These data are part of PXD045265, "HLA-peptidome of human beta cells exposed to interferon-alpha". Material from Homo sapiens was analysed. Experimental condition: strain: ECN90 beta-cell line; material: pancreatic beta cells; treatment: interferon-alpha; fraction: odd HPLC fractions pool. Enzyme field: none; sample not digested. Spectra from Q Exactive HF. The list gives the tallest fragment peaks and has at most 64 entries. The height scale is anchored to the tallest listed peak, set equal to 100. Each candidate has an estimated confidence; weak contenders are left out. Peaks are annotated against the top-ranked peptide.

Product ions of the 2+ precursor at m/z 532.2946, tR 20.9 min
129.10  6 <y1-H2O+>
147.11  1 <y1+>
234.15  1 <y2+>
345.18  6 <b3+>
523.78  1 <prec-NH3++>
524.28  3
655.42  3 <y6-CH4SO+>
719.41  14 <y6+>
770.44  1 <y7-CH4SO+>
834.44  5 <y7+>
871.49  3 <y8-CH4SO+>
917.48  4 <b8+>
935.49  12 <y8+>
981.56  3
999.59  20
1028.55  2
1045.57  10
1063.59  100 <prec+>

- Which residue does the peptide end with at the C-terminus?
  K = lysine.

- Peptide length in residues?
  A total of 9 residues.

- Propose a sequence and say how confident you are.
  KTDPKM[Oxidation]LSK
Confidence in the match: 99%